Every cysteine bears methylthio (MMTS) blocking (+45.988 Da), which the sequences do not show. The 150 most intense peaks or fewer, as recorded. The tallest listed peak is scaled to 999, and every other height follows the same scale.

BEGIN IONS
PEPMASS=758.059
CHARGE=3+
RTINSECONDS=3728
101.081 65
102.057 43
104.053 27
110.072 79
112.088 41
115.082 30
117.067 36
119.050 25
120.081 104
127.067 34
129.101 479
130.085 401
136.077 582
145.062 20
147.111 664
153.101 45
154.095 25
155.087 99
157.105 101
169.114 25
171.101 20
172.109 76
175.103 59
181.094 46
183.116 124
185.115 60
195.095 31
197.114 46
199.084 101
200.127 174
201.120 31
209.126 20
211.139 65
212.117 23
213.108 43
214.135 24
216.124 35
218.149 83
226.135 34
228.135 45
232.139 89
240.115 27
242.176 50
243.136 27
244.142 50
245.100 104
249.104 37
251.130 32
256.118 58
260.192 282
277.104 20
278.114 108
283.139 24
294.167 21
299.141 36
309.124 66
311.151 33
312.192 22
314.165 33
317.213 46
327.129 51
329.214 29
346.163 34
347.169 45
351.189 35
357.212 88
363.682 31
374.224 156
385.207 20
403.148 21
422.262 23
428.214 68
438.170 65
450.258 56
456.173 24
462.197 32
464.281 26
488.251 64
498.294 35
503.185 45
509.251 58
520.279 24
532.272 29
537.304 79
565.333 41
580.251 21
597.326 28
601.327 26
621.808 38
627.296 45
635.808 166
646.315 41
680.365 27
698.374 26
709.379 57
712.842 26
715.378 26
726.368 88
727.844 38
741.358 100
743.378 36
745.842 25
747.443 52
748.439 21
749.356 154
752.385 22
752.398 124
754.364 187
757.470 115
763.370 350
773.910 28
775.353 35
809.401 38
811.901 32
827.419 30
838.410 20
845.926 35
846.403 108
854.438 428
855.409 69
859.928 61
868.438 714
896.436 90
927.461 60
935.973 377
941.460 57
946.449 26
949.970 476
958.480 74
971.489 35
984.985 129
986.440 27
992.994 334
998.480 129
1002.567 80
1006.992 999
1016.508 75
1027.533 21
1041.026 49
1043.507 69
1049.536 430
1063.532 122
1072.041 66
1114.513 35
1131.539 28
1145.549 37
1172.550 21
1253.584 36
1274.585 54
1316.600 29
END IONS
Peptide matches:
1) RGHVFEEMQRPGTPLYNIK, near certain
Modifications: none
Molecular formula: C101H158N30O28S
Monoisotopic mass: 2271.1583 Da
Backbone bonds with an ion: 15 of 18
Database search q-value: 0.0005
Observed mass: 2271.155 Da
Fragment assignments:
102.057: immonium E
104.053: immonium M
110.072: immonium H
112.088: immonium R-NH3
120.081: immonium F
129.101: y1-H2O
130.085: y1-NH3
136.077: immonium Y
147.111: y1
228.135: int(NI)
278.114: int(YN)
312.192: int(TPL)
351.189: b3
357.212: y3-NH3
374.224: y6++
422.262: a4
428.214: b7++
450.258: b4
488.251: int(PLYN)
520.279: y4-NH3
537.304: y4
597.326: b5
627.296: b10-NH3++
635.808: b10++
698.374: a6
709.379: y12++
712.842: b12++
726.368: b6
747.443: y6
752.385: prec-NH3+++
754.364: b13-H2O++
763.370: b13++
773.910: y13++
811.901: b14++
827.419: a7
855.409: b7
859.928: b15-NH3++
868.438: b15++
941.460: b16-NH3++
949.970: b16++
986.440: b8
998.480: b17-NH3++
1002.567: y9
1006.992: b17++
1049.536: y18-H2O++
1063.532: b18++
1114.513: b9
1253.584: b10-NH3

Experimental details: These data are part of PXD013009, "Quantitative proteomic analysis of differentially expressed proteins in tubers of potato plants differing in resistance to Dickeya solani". This one is from Solanum tuberosum. Experimental condition: material: tuber tissue. Cleaved with trypsin. Instrument = Q Exactive.